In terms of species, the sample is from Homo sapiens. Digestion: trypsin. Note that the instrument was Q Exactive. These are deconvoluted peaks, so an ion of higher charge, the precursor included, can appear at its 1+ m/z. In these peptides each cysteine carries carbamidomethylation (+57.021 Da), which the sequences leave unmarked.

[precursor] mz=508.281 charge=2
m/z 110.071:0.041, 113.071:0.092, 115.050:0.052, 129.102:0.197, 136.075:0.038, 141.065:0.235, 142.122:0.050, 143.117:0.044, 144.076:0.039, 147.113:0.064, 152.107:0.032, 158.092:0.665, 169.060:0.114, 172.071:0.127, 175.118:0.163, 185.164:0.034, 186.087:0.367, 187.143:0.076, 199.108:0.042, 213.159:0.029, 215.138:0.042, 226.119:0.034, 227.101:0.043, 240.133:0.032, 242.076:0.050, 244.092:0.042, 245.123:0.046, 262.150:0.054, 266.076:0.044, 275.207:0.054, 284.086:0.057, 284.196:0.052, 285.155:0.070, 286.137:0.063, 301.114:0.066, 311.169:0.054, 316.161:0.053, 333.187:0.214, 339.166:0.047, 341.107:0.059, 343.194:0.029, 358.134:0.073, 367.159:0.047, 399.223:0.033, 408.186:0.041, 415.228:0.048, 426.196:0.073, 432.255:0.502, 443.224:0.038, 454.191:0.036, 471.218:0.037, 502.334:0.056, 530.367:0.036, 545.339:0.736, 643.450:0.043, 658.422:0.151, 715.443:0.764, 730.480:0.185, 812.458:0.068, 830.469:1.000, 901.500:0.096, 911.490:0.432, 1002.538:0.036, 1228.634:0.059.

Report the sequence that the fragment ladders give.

Neutral precursor mass: 1014.547 Da, from m/z 508.281 at charge 2+.

y series, reading in from the C-terminus, initial value water plus a proton (19.018):
y1 175.118: +156.100 = R
y2 262.150: +87.032 = S
y3 333.187: +71.037 = A
y4 432.255: +99.068 = V
y5 545.339: +113.084 = L/I
y6 658.422: +113.083 = L/I
y7 715.443: +57.021 = G
y8 830.469: +115.026 = D
y9 901.500: +71.031 = A
End of the y ladder to MH+: 114.05 = N

The b series is read from the N-terminus and starts from a proton (1.007):
b2 186.087: +185.080 = a gap that could be A + N, or G + Q
b3 301.114: +115.027 = D
b4 358.134: +57.020 = G
b5 471.218: +113.084 = L/I

We match the spectrum to NADGLIVASR, calculated mass 1014.546 Da. The masses do not tell L from I, so that choice is not read from the ladders.

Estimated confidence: near certain, 99%
Peak labels: y(1) 175.118, y(2) 262.150, y(3) 333.187, y(4) 432.255, y(5) 545.339, y(6) 658.422, y(7) 715.443, y(8) 830.469, y(9) 901.500, b(2) 186.087, b(3) 301.114, b(4) 358.134, b(5) 471.218, y(2)-NH3 245.123, y(3)-NH3 316.161, y(4)-NH3 415.228, y(8)-H2O 812.458, b(2)-NH3 169.060, b(3)-NH3 284.086, b(4)-NH3 341.107, b(5)-NH3 454.191, a(2) 158.092, a(5) 443.224, internal-IV-CO 185.164, internal-IV 213.159, internal-ADG 244.092, internal-GLI 284.196, internal-DGL 286.137, internal-DGLI 399.223